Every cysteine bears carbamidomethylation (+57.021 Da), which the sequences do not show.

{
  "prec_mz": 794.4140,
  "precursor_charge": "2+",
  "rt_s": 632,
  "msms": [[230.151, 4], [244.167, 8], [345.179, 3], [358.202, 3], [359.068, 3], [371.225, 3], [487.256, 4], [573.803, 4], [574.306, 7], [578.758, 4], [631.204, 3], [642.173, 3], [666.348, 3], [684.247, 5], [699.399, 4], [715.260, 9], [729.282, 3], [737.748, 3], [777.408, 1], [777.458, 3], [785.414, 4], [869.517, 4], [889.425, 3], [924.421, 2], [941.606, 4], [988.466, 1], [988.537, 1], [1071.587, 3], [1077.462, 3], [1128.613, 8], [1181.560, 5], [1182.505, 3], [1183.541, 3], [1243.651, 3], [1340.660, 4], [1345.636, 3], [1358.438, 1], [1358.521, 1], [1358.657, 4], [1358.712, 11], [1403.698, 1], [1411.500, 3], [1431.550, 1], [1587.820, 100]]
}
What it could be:
* TKDDGTTAVVLENPK: 0.99
Modified residues: none
Molecular formula: C67H114N18O26
Error: -1.1 ppm
Explained intensity: 63%
Cleavages seen: 9 of 14
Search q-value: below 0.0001
Order taken from the database: T1-K2, A8-V9, V10-L11, P14-K15
Fragment assignments:
230.15: b2
244.17: y2
345.18: b3
358.20: y3
487.26: y4
699.40: y6
785.41: precursor-18^2
869.52: y8
889.43: b9
1071.59: y10
1128.61: y11
1243.65: y12
1340.66: y13-18
1358.66: y13
1587.82: precursor

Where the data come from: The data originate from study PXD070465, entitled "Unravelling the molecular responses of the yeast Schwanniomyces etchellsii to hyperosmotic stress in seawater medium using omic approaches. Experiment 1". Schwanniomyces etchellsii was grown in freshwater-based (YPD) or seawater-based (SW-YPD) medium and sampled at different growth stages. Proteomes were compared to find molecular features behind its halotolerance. Conditions of this sample: organism: Schwanniomyces etchellsii; strain: CECT 11406; material: yeast cells. Digestion: trypsin. The instrument in this experiment was TripleTOF 6600+.